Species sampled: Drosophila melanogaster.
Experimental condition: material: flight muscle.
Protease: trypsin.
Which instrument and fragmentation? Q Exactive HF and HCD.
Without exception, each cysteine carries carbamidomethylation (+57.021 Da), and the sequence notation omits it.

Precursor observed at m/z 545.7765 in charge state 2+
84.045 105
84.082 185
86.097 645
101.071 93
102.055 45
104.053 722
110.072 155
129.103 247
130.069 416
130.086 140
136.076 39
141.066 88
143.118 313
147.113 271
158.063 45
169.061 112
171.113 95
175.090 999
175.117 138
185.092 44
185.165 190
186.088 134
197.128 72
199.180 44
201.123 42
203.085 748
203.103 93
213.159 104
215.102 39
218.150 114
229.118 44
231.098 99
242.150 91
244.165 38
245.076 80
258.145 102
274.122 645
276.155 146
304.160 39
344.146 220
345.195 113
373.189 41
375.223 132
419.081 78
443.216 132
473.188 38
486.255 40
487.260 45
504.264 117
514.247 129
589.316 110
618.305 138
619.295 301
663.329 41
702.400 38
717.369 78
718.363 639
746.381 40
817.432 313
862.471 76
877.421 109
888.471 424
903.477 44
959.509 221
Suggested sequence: MAAVVDEVEK (confident, 99%)
Modified residues: none | Chemical formula: C46H79N11O17S | Monoisotopic mass: 1089.5376 Da | Mass error: +0.8 ppm | Matched intensity: 68% | Bonds covered: 9 of 9 | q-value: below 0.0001 | Source protein: AT19154p (Scox, Q9VMX4) | Observed mass: 1089.538 Da | Order not fixed by the main ion series: none
Peak assignments: 175.090 a2; 203.085 b2; 104.053 imm(M); 274.122 b3; 718.363 y6; 888.471 y8; 817.432 y7; 143.118 int(AV-CO); 619.295 y5; 147.113 y1; 129.103 y1-H2O; 959.509 y9; 344.146 int(VDE); 84.082 imm(K-NH3); 276.155 y2; 130.086 y1-NH3; 375.223 y3; 443.216 int(VVDE); 504.264 y4; 345.195 a4; 84.045 imm(E-H2O); 258.145 y2-H2O; 171.113 int(AV); 242.150 int(AAV); 245.076 int(DE); 102.055 imm(E); 229.118 int(EV); 201.123 int(EV-CO); 373.189 b4; 486.255 y4-H2O; 215.102 int(VD); 473.188 int(DEVE)